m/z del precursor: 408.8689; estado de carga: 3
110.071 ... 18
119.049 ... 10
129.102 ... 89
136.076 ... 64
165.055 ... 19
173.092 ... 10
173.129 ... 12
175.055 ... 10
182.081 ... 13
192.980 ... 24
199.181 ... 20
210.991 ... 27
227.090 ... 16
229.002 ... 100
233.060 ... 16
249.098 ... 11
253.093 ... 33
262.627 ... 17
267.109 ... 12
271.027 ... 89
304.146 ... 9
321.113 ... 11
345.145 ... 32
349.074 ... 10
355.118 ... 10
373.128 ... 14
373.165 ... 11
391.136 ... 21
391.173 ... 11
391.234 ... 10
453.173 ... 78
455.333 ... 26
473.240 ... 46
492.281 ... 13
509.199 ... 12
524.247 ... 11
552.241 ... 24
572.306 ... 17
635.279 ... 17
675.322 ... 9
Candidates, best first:
  AEHDVTVKYY (99%)
Error: +2.1 ppm
Matched intensity: 37%
Bonds covered: 6 of 9
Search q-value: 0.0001
Protein match: Xaa-Arg dipeptidase (PM20D2, Q8IYS1)
Residues the ladder does not order: A1-D4
Identified fragments:
110.071 ... 18 imm. H
119.049 ... 10 ?
129.102 ... 89 ?
136.076 ... 64 imm. Y
165.055 ... 19 ?
173.092 ... 10 a2
173.129 ... 12 ?
175.055 ... 10 ?
182.081 ... 13 y1
192.980 ... 24 ?
199.181 ... 20 ?
210.991 ... 27 ?
227.090 ... 16 b4++
229.002 ... 100 ?
233.060 ... 16 ?
249.098 ... 11 ?
253.093 ... 33 ?
262.627 ... 17 ?
267.109 ... 12 ?
271.027 ... 89 ?
304.146 ... 9 ?
321.113 ... 11 ?
345.145 ... 32 y2
349.074 ... 10 ?
355.118 ... 10 ?
373.128 ... 14 ?
373.165 ... 11 ?
391.136 ... 21 ?
391.173 ... 11 ?
391.234 ... 10 internal VKY
453.173 ... 78 b4
455.333 ... 26 ?
473.240 ... 46 y3
492.281 ... 13 internal TVKY
509.199 ... 12 ?
524.247 ... 11 a5
552.241 ... 24 b5
572.306 ... 17 y4
635.279 ... 17 b6-H2O
675.322 ... 9 ?

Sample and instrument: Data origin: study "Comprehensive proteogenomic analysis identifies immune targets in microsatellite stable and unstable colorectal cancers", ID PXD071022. Taxonomy: Homo sapiens. Experimental condition: material: primary tumor tissue (sigmoid colon); clinical group: colon adenocarcinoma; extract: HLA class I peptides (W6/32 immunoprecipitation). The experiment did not involve protease digestion of the sample. Instrument for these spectra: Orbitrap Ascend.